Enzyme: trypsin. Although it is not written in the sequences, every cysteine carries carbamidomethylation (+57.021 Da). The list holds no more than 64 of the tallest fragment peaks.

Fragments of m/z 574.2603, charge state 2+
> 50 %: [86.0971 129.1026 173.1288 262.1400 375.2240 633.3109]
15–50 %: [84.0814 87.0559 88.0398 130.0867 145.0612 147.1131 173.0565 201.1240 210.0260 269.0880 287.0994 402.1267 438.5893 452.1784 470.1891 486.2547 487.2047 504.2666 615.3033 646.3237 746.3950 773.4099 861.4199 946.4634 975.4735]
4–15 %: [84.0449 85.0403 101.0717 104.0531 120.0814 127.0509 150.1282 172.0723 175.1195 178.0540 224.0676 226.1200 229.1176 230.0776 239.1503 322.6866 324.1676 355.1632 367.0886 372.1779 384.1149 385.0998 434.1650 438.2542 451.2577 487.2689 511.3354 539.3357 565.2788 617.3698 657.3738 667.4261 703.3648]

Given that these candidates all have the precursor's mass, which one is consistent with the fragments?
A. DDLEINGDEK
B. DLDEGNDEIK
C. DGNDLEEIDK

Choice C (DGNDLEEIDK). Ion types: b and y; matched: 1 for A, 3 for B and 11 for C.

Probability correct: 0.99
Annotated peaks: [(84.04, "imm(E-H2O)"), (84.08, "imm(K-NH3)"), (86.10, "imm(L/I)"), (87.06, "imm(N)"), (88.04, "a1"), (129.10, "y1-H2O"), (130.09, "y1-NH3"), (145.06, "a2"), (147.11, "y1"), (172.07, "internal GN"), (173.06, "b2"), (201.12, "internal DL-CO"), (229.12, "internal DL"), (230.08, "internal ND"), (262.14, "y2"), (269.09, "b3-H2O"), (287.10, "b3"), (372.18, "internal LEE"), (375.22, "y3"), (384.11, "b4-H2O"), (385.10, "b4-NH3"), (402.13, "b4"), (486.25, "y4-H2O"), (487.20, "internal DLEE"), (504.27, "y4"), (615.30, "y5-H2O"), (633.31, "y5"), (746.40, "y6"), (861.42, "y7"), (975.47, "y8")]